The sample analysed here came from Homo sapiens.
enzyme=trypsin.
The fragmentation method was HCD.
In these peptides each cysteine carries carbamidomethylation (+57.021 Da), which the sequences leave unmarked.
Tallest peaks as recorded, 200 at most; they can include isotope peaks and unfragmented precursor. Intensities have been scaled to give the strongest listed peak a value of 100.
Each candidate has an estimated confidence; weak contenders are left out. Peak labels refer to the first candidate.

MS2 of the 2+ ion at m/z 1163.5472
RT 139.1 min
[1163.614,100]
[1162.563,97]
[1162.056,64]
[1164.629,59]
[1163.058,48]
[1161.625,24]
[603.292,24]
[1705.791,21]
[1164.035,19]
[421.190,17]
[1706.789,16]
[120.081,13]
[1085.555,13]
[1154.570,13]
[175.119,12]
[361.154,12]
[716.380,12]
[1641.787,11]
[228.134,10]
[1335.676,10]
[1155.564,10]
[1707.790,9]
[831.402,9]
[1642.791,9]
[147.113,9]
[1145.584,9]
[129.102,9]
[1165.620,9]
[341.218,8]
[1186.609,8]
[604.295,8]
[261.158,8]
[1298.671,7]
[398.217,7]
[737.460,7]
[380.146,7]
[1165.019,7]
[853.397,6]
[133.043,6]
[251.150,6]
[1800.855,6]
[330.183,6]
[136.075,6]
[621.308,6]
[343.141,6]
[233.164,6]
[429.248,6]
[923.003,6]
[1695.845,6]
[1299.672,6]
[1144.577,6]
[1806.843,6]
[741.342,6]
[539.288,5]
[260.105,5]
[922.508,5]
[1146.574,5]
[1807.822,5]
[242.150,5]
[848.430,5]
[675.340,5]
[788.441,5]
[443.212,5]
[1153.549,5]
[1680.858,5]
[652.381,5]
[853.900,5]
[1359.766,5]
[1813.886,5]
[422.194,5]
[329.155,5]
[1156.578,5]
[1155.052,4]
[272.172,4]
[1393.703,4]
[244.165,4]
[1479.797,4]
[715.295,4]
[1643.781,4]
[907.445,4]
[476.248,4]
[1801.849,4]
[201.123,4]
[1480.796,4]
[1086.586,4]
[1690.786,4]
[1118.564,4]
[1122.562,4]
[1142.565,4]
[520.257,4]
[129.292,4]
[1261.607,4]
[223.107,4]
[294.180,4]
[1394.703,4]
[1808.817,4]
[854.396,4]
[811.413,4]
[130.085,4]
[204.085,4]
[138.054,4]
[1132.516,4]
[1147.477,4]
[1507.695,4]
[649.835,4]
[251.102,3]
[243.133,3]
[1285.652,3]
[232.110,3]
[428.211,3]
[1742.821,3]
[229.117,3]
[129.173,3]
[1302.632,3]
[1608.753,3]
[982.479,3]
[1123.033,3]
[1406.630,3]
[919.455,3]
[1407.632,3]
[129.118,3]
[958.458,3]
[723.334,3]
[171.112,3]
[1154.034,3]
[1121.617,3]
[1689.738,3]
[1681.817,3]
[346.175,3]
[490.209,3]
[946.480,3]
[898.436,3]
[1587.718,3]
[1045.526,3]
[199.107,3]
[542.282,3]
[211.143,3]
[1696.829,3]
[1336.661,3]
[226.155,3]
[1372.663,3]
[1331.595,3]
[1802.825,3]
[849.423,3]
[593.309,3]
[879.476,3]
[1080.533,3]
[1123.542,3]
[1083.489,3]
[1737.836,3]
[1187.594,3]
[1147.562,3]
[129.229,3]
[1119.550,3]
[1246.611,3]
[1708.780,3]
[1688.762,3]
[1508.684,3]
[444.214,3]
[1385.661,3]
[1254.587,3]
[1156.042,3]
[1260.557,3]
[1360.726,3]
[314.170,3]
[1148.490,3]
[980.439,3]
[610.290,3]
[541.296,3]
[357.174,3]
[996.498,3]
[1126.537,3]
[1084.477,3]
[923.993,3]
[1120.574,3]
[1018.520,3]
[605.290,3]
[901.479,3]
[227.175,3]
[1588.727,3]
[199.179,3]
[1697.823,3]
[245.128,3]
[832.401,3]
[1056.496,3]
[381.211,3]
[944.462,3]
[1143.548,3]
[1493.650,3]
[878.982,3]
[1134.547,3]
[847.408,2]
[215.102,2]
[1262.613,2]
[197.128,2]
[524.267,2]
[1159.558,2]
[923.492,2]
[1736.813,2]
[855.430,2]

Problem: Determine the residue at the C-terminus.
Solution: Arginine (R)

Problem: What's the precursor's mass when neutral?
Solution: With 1.00728 as the proton mass, (m/z − 1.00728) × 2 = 2325.080 Da.

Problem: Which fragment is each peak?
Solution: 175.119 (y1 +R); 272.172 (y2 +P); 603.292 (y5 +PM(+15.99)S); 716.380 (y6 +L); 831.402 (y7 +D); 1045.526 (y9 +TI); 1246.611 (y11 +SN); 1406.630 (y12 +C); 1507.695 (y13 +T); 1608.753 (y14 +T); 1705.791 (y15 +P); 853.397 (y15 2+); 1806.843 (y16 +T); 261.158 (b2 +FI); 421.190 (b3 +C); 520.257 (b4 +V); 621.308 (b5 +T); 652.381 (y6-CH4SO); 1142.565 (y10-NH3); 1641.787 (y15-CH4SO); 1688.762 (y15-NH3); 944.462 (y17-H2O 2+); 1802.825 (b16-H2O); 233.164 (a2); 593.309 (a5); 343.141 (CVT-H2O internal); 361.154 (CVT internal); 120.081 (immonium F); 133.043 (immonium C(cam)); 422.194 (b3 isotope); 604.295 (y5 isotope); 832.401 (y7 isotope); 853.900 (y15 2+ isotope); 854.396 (y15 2+ 2nd isotope); 1407.632 (y12 isotope); 1642.791 (y15-CH4SO isotope); 1643.781 (y15-CH4SO 2nd isotope); 1706.789 (y15 isotope); 1707.790 (y15 2nd isotope); 1708.780 (y15 3rd isotope)

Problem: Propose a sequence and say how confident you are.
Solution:
1) FICVTPTTCSNTIDLPM(+15.99)SPR, 99%

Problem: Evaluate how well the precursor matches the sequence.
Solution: The calculated m/z equals 1163.5474; accordingly, the error equals -0.2 ppm.

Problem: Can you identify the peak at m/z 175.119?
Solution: The ion at m/z 175.119 is y1, corresponding to the last residue (R), charge 1+.